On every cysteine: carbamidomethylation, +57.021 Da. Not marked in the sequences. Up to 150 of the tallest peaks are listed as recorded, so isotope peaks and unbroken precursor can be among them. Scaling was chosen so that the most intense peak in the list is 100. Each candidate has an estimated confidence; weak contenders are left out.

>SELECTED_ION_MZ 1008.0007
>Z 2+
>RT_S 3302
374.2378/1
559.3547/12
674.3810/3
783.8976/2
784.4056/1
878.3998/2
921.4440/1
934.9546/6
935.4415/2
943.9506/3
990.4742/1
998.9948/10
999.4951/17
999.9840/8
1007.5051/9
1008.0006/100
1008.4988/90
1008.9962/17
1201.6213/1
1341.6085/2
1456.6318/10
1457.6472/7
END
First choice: LGYDEVHNARGEDGKNIK (good, 90%)
PTMs: none
Chemical formula: C85H135N27O30
Precursor mass error: +0.0 ppm
Matched intensity: 90%
Bonds covered: 6 of 17
Source protein: Outer membrane porin F (oprF, Q88L46)
Location: 70-87
Species: Pseudomonas putida
Labelled peaks: [(374.2378, "y3"), (559.3547, "y5"), (674.3810, "y6"), (783.8976, "y14^2"), (784.4056, "y14^2 isotope"), (878.3998, "b16^2"), (998.9948, "precursor-H2O^2"), (999.4951, "precursor-H2O^2 isotope"), (1008.0006, "precursor^2"), (1008.4988, "precursor^2 isotope"), (1008.9962, "precursor^2 2nd isotope"), (1201.6213, "y11"), (1341.6085, "b12"), (1456.6318, "b13"), (1457.6472, "b13 isotope")]

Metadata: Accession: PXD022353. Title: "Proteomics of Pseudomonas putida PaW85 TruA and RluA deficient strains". Derived from Pseudomonas putida KT2440. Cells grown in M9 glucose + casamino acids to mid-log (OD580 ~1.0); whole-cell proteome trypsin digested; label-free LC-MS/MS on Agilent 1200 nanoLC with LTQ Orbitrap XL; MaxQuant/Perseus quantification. Experimental condition: strain: PaW85 (KT2440 isogenic); material: whole cells; genotype: wild type; medium: M9 glucose + casamino acids; time: mid-log phase. The proteins underwent trypsin digestion. What were the spectra measured on? LTQ Orbitrap XL.